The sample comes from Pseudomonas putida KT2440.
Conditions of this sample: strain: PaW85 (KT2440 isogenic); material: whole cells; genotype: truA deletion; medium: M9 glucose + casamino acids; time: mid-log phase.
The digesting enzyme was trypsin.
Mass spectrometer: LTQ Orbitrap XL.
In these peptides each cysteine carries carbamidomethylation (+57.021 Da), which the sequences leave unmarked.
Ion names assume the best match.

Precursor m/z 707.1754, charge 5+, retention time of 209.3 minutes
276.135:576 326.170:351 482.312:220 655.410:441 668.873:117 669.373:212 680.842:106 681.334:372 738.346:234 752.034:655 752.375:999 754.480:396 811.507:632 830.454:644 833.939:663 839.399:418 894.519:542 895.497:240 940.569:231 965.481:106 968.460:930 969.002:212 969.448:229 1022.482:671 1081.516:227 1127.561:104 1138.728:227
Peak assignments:
| m/z | ion |
|---|---|
| 326.170 | internal PID |
| 655.410 | b7 |
| 668.873 | y13(2+) |
| 752.034 | y21(3+) |
| 752.375 | y21(3+) isotope |
| 754.480 | b8 |
| 811.507 | b9 |
| 833.939 | y16(2+) |
| 894.519 | y8 |
| 1022.482 | y19(2+) |
| 1127.561 | y21(2+) |
Candidate: KAGTIALVGPLADAPIDMMGSWAADGKPVHSVTVR
Certainty: low